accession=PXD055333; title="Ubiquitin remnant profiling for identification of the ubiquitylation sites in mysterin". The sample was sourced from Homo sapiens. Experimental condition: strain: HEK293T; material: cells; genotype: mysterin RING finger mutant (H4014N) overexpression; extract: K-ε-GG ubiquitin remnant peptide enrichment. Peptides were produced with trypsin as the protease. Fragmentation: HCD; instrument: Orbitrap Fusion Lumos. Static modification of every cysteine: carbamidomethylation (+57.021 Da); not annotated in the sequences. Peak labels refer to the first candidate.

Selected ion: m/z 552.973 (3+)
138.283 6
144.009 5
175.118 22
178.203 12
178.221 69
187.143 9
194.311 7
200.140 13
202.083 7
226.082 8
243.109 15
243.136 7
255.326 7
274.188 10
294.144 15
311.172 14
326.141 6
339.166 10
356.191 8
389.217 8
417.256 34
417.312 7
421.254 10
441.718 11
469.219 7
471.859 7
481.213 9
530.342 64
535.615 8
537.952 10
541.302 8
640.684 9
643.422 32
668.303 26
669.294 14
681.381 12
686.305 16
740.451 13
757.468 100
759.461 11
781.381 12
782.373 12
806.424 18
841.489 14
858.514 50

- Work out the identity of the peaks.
  175.118	y(1)
417.256	y(2)
530.342	y(3)
643.422	y(4)
757.468	y(5)
858.514	y(6)
243.109	b(2)
356.191	b(3)
686.305	b(6)
740.451	y(5)-NH3
841.489	y(6)-NH3
421.254	y(6)-NH3²⁺
226.082	b(2)-NH3
339.166	b(3)-NH3
668.303	b(6)-H2O
781.381	b(7)-H2O
782.373	b(7)-NH3
202.083	internal-SN

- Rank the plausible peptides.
  QNLESNLTNLIK[GG]R
Posterior probability: 99%
Alternatives: none close

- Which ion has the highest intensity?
  m/z 757.468 corresponds to y(5), i.e. the last 5 residues (NLIKR), charge 1+.

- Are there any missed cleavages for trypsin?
  No site was missed.

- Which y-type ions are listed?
  y1, y2, y3, y4, y5 and y6.

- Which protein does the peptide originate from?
  E3 ubiquitin-protein ligase Midline-1 (MID1, O15344), residues 221 to 233.